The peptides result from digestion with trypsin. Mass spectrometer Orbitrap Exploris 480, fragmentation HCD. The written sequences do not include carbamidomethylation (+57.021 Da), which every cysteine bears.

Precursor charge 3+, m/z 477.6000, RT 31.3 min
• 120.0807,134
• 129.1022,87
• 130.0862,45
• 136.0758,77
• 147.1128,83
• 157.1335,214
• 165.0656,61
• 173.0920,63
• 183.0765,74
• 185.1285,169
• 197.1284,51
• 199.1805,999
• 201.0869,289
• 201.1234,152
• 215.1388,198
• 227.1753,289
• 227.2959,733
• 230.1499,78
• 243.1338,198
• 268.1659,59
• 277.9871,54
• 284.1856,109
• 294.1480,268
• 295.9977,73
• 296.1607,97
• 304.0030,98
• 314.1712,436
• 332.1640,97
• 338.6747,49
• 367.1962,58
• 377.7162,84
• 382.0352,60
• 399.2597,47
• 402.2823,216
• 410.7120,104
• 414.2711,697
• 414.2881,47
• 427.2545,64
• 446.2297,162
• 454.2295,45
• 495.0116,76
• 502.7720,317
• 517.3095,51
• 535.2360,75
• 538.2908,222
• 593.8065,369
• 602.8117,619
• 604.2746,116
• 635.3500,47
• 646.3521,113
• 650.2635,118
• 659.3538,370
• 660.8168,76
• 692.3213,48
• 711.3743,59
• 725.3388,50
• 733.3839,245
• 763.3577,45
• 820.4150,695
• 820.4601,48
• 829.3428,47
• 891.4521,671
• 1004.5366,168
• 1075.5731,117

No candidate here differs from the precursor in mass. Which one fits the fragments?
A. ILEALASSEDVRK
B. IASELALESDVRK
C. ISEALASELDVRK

The peptide is ILEALASSEDVRK (A). Matched b and y ions stand at 18 for A, 7 for B and 5 for C.

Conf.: 99%
What each peak is:
129.1022	y(1)-H2O
130.0862	y(1)-NH3
147.1128	y(1)
157.1335	int. AL-CO
173.0920	int. EA-CO
183.0765	int. EA-H2O
185.1285	int. AL
199.1805	a(2)
201.0869	int. EA
215.1388	int. LE-CO
227.1753	b(2)
243.1338	int. LE
296.1607	int. LEA-H2O
314.1712	int. LEA
367.1962	y(6)²⁺
399.2597	a(4)
402.2823	y(3)
410.7120	y(7)²⁺
427.2545	b(4)
446.2297	y(8)²⁺
502.7720	y(9)²⁺
517.3095	y(4)
538.2908	y(10)²⁺
593.8065	y(11)-H2O²⁺
602.8117	y(11)²⁺
646.3521	y(5)
659.3538	y(12)²⁺
733.3839	y(6)
820.4150	y(7)
891.4521	y(8)
1004.5366	y(9)
1075.5731	y(10)